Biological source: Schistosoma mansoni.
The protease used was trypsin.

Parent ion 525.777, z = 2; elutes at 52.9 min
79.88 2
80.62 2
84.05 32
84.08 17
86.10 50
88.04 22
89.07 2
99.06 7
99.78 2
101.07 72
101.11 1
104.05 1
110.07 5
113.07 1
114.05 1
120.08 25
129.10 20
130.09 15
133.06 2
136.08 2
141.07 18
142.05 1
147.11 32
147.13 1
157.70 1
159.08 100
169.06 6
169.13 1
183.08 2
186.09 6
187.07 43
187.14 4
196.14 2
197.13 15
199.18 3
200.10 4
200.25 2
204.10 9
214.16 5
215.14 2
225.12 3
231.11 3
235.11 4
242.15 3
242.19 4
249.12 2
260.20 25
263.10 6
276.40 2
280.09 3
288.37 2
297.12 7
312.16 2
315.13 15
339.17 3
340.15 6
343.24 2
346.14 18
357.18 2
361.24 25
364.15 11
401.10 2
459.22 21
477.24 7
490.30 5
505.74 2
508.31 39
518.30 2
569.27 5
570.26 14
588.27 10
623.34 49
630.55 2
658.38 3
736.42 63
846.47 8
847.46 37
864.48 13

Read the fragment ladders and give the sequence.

The precursor's neutral mass is 1049.539 Da, given m/z 525.777 and charge 2+.

y series, reading in from the C-terminus, initial value water plus a proton (19.018):
y1 147.11: +128.09 = K
y2 260.20: +113.09 = L/I
y3 361.24: +101.04 = T
y4 508.31: +147.07 = F
y5 623.34: +115.03 = D
y6 736.42: +113.08 = L/I
y7 864.48: +128.06 = Q
MH+ exceeds the last y ion by 186.07, corresponding to a gap that fits W, or A + D, or E + G (order open)

b fragments, read from the N-terminus, starting with one proton (1.007):
b(n) 187.07: +186.06 = a gap that fits W, or A + D, or E + G (order open)
b(n) 315.13: +128.06 = Q

Sequence with mass gaps: [gap 186.06]QLDFTLK. L is written for L/I.

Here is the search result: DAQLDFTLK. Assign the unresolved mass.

DA accounts for the 186.06 gap (calc. 186.064).
Calculated mass 1049.539 Da; observed 1049.539 Da.

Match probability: 99%
Peak assignments: 159.08 a2, 101.07 immonium Q, 736.42 y6, 86.10 immonium L/I, 623.34 y5, 187.07 b2, 508.31 y4, 847.46 y7-NH3, 147.11 y1, 84.05 immonium Q-NH3, 260.20 y2, 120.08 immonium F, 361.24 y3, 88.04 a1, 129.10 y1-H2O, 346.14 internal-DFT-H2O, 84.08 immonium K-NH3, 197.13 internal-TL-H2O, 315.13 b3, 130.09 y1-NH3, 864.48 y7, 364.15 internal-DFT, 846.47 y7-H2O, 477.24 internal-LDFT, 297.12 b3-H2O, 169.06 b2-H2O, 263.10 internal-DF, 214.16 internal-QL-CO, 490.30 y4-H2O, 242.19 y2-H2O, 200.10 internal-AQ, 235.11 internal-DF-CO, 187.14 internal-TL-CO, 242.15 internal-QL, 231.11 internal-FT-H2O, 249.12 internal-FT, 357.18 internal-QLD, 343.24 y3-H2O, 215.14 internal-TL, 101.11 immonium K